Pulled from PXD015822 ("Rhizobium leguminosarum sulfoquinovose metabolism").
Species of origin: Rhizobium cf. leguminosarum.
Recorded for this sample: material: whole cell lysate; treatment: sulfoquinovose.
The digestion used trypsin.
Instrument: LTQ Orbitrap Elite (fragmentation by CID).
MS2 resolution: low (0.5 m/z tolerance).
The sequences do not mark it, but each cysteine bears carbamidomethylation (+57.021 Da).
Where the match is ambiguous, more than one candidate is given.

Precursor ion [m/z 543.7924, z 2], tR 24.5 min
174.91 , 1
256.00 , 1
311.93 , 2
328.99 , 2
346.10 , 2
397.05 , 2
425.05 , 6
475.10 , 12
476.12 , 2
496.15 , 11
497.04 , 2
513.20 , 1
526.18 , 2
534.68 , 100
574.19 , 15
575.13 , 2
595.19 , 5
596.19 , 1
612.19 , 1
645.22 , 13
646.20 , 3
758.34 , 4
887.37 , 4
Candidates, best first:
1) QAELAVEQAK | secure
PTMs: none | Molecular formula: C46H79N13O17 | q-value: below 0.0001 | Neutral mass: 1085.570 Da | Stretches of unproven order: Q1-A2, Q8-K10
Fragment assignments: 534.68 = prec-H2O++, 574.19 = y5, 645.22 = y6, 475.10 = y4, 496.15 = b5-NH3, 425.05 = b4-NH3, 595.19 = b6-NH3, 758.34 = y7, 887.37 = y8, 646.20 = y6 M+1, 575.13 = y5 M+1, 476.12 = y4 M+1, 497.04 = b5-NH3 M+1, 346.10 = y3, 596.19 = b6-NH3 M+1, 513.20 = b5, 612.19 = b6